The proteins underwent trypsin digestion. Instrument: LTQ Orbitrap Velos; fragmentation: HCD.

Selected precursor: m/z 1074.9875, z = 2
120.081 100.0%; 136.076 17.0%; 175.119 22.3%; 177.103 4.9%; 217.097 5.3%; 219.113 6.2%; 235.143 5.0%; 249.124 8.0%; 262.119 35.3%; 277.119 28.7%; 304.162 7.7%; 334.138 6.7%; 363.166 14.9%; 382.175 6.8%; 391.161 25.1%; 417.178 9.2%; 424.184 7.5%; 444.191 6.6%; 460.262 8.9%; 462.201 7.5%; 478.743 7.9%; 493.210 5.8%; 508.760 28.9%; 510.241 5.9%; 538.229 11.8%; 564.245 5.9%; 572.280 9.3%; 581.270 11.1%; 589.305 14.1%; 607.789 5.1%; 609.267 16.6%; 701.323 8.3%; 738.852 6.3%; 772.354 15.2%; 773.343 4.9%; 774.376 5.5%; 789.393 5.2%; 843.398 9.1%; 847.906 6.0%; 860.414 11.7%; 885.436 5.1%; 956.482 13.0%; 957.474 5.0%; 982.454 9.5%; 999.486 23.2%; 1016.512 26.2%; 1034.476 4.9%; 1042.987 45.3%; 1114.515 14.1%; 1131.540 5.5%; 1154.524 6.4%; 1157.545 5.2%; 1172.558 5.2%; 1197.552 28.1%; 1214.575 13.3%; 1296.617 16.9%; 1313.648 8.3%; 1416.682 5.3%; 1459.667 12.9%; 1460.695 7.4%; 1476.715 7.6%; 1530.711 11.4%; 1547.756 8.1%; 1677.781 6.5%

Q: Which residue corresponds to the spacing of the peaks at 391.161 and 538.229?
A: That is a gap of 147.068, so it matches phenylalanine (F) (residue mass 147.068).

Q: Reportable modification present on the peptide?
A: Yes; oxidation on M9.

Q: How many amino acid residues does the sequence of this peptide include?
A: A total of 18 residues.

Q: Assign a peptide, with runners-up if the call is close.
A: GGFEFAYVM(ox)DNLAEERER (confidence 0.99)

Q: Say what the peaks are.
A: 175.119 = y1, 304.162 = y2, 460.262 = y3, 589.305 = y4, 789.393 = y6, 1016.512 = y8, 1131.540 = y9, 262.119 = b3, 391.161 = b4, 538.229 = b5, 609.267 = b6, 572.280 = y4-NH3, 701.323 = y5-NH3, 772.354 = y6-NH3, 885.436 = y7-NH3, 999.486 = y8-NH3, 1114.515 = y9-NH3, 1214.575 = y10-CH4SO, 1313.648 = y11-CH4SO, 1476.715 = y12-CH4SO, 363.166 = a4, 581.270 = a6, 1042.987 = precursor-CH4SO^2+, 219.113 = int FA, 249.124 = int FE-CO, 277.119 = int FE, 334.138 = int GFE, 382.175 = int FAY, 424.184 = int FEF, 120.081 = immonium F, 136.076 = immonium Y

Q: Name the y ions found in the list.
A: y1, y2, y3, y4, y6, y8 and y9.

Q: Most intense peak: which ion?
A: m/z 120.081 corresponds to immonium F, i.e. the immonium ion of phenylalanine.

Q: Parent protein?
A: Elongation factor 1-alpha (tuf, A0A6C0USX6), residues 51 to 68; number of other genes with the same peptide: 1.

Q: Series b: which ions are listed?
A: b3, b4, b5 and b6.